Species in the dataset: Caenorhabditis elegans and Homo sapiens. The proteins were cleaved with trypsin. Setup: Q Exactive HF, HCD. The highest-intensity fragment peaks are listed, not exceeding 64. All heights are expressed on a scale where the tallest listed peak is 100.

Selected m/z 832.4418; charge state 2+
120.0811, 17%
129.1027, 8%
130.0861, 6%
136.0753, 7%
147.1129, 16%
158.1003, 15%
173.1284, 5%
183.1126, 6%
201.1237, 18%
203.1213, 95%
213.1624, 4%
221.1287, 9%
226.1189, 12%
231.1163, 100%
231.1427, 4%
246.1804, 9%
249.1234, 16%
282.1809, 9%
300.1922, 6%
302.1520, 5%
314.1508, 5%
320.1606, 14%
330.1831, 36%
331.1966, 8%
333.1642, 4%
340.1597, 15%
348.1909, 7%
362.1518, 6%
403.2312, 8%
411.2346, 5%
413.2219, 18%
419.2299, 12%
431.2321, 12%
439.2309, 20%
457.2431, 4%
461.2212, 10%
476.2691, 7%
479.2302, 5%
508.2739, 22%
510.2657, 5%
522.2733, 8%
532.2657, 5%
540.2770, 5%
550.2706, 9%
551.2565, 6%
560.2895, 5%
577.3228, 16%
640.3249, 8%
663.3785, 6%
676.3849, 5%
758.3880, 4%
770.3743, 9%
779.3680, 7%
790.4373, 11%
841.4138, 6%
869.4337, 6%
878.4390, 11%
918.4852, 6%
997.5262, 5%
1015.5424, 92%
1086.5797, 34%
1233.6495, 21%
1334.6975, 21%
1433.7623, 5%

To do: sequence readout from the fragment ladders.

The neutral mass calculated from the precursor m/z 832.4418 and charge 2+ is 1662.869 Da.

The y series goes from the C-terminus, and its starting value is water plus a proton (19.018):
y1 147.1129: +128.0951 = K
y2 246.1804: +99.0675 = V
y4 476.2691: +230.0887 = a gap (could be E + T, in either order)
y5 577.3228: +101.0537 = T
y6 676.3849: +99.0621 = V
y7 790.4373: +114.0524 = N
y8 918.4852: +128.0479 = Q
y9 1015.5424: +97.0572 = P
y10 1086.5797: +71.0373 = A
y11 1233.6495: +147.0698 = F
y12 1334.6975: +101.0480 = T
y13 1433.7623: +99.0648 = V
MH+ minus the last y ion: 230.11 = a gap (could be M + V, in either order)

Take a proton (1.007) as the start and read the b series from the N-terminus:
b2 231.1163: +230.1090 = a gap (could be E + T, or M + V, in either order)
b3 330.1831: +99.0668 = V
b4 431.2321: +101.0490 = T

The steps fix [230.1090]VTFAPQNVT[230.0887]VK, where a mass stands for residues that they leave open.

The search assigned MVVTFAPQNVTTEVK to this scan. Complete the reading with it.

230.1090 = MV (calculated 230.109)
230.0887 = TE (calculated 230.090)
Peptide mass: 1662.865 Da (calculated).

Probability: 99%
Annotation: 120.08 (Imm-F) | 129.10 (y1-18) | 130.09 (y1-17) | 147.11 (y1) | 173.13 (internal VT-28) | 183.11 (internal VT-18) | 201.12 (internal VT) | 203.12 (a2) | 221.13 (internal TF-28) | 226.12 (internal PQ) | 231.12 (b2) | 246.18 (y2) | 249.12 (internal TF) | 282.18 (internal VVT-18) | 300.19 (internal VVT) | 302.15 (internal TFA-18) | 320.16 (internal TFA) | 330.18 (b3) | 340.16 (internal PQN) | 348.19 (internal VTF) | 413.22 (b4-18) | 419.23 (internal VTFA) | 431.23 (b4) | 439.23 (internal PQNV) | 476.27 (y4) | 508.27 (y9^2+) | 540.28 (internal PQNVT) | 560.29 (b5-18) | 577.32 (y5) | 676.38 (y6) | 790.44 (y7) | 918.49 (y8) | 997.53 (y9-18) | 1015.54 (y9) | 1086.58 (y10) | 1233.65 (y11) | 1334.70 (y12) | 1433.76 (y13)